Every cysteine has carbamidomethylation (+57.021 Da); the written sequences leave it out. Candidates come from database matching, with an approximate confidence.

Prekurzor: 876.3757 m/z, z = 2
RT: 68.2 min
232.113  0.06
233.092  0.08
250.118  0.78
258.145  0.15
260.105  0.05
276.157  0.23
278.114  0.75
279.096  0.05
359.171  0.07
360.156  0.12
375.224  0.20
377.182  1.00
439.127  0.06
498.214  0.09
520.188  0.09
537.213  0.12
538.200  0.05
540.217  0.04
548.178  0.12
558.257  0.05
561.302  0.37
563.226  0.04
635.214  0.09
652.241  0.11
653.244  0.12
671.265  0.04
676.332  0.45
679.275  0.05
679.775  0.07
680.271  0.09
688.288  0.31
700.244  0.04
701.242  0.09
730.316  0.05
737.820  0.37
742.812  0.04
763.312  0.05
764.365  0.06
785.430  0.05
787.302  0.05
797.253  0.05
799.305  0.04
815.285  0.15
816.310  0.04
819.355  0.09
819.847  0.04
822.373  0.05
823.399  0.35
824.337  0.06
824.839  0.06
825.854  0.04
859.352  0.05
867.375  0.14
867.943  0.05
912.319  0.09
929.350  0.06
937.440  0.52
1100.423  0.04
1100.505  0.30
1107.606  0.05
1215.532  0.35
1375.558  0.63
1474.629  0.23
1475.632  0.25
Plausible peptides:
1. NYVCDYNFDWVEK (confident)
Calculated mass: 1750.7297 Da
Precursor error: +4.1 ppm
Share of listed intensity explained: 83%
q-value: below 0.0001
Precursor neutral mass: 1750.737 Da
Residues whose order the peaks leave open: E12-K13
Assignments: y2 (276.157), y3 (375.224), y4 (561.302), y5 (676.332), y6 (823.399), y7 (937.440), y8 (1100.505), y9 (1215.532), y10 (1375.558), y10^2+ (688.288), y11 (1474.629), y11^2+ (737.820), y12^2+ (819.355), b2 (278.114), b3 (377.182), b4 (537.213), b5 (652.241), b7 (929.350), y2-H2O (258.145), y10-H2O^2+ (679.275), y10-NH3^2+ (679.775), b2-H2O (260.105), b3-H2O (359.171), b3-NH3 (360.156), b4-NH3 (520.188), b5-NH3 (635.214), b7-NH3 (912.319), a2 (250.118), p-H2O^2+ (867.375), int DY (279.096), int CDY (439.127), int YVCD (538.200), int NFDW (563.226), y10-NH3^2+ M+1 (680.271), y11 M+1 (1475.632)

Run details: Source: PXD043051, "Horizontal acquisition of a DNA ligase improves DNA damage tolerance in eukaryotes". The specimen is from Adineta vaga. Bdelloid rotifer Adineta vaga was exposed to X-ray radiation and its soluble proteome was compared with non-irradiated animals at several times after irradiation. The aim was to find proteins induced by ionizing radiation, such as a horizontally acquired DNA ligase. Conditions of this sample: material: whole animal soluble protein extract. Proteins were subjected to digestion with trypsin. Spectrometer: timsTOF Pro.